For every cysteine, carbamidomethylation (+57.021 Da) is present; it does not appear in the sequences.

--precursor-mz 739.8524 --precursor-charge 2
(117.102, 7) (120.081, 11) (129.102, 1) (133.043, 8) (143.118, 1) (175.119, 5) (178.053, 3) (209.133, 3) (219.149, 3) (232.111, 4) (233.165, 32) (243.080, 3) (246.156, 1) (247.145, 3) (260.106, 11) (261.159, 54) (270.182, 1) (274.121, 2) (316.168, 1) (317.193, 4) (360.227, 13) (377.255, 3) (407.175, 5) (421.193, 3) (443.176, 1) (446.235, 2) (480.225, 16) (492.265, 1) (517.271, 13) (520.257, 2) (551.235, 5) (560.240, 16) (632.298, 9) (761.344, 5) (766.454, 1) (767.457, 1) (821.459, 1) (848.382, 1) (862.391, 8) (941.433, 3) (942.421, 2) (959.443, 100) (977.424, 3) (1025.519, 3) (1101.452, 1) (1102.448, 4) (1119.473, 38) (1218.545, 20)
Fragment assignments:
175.119  y1 +R
246.156  y2 +A
317.193  y3 +A
446.235  y4 +E
517.271  y5 +A
632.298  y6 +D
761.344  y7 +E
862.391  y8 +T
959.443  y9 +P
480.225  y9++
1119.473  y10 +C
560.240  y10++
1218.545  y11 +V
261.159  b2 +IF
360.227  b3 +V
520.257  b4 +C
941.433  y9-H2O
942.421  y9-NH3
1101.452  y10-H2O
1102.448  y10-NH3
551.235  y10-H2O++
233.165  a2
492.265  a4
219.149  int(FV-CO)
232.111  int(VC-CO)
247.145  int(FV)
260.106  int(VC)
407.175  int(FVC)
443.176  int(PTED)
120.081  Imm-F
133.043  Imm-C(cam)
Putative peptide: IFVCPTEDAEAAR, probability 99%
Mods: only the fixed ones
Molecular formula: C63H99N17O22S
Explained intensity: 91%
Cleavages seen: 11 of 12
Source protein: Luciferase family protein (RAM_13665, A0A9R0NV69)
Organism: Amycolatopsis mediterranei
Order taken from the database: I1-F2

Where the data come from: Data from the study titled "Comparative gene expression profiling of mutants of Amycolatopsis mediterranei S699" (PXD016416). Source organism: Amycolatopsis mediterranei S699. Conditions of this sample: material: cells. Proteins were proteolysed with trypsin. The instrument in this experiment was Q Exactive.